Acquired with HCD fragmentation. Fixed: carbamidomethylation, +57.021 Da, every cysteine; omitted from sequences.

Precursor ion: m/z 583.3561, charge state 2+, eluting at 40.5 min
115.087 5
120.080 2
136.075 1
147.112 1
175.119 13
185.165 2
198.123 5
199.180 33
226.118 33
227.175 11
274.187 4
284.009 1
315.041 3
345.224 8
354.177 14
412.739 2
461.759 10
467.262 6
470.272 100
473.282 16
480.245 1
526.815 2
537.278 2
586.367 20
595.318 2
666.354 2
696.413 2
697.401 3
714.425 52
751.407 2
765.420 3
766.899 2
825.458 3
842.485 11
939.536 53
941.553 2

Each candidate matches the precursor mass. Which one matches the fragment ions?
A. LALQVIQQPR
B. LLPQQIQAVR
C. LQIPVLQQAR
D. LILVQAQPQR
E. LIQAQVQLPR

The answer is B, LLPQQIQAVR. b and y ions that find a matching peak: 2 for A, 11 for B, 3 for C, 5 for D and 5 for E.

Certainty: confident
Peak assignments:
175.119,y1
198.123,PQ-CO internal
199.180,a2
226.118,PQ internal
227.175,b2
274.187,y2
345.224,y3
354.177,PQQ internal
461.759,y8-NH3++
467.262,LPQQ internal
470.272,y8++
473.282,y4
526.815,y9++
586.367,y5
595.318,PQQIQ internal
666.354,PQQIQA internal
697.401,y6-NH3
714.425,y6
825.458,y7-NH3
842.485,y7
939.536,y8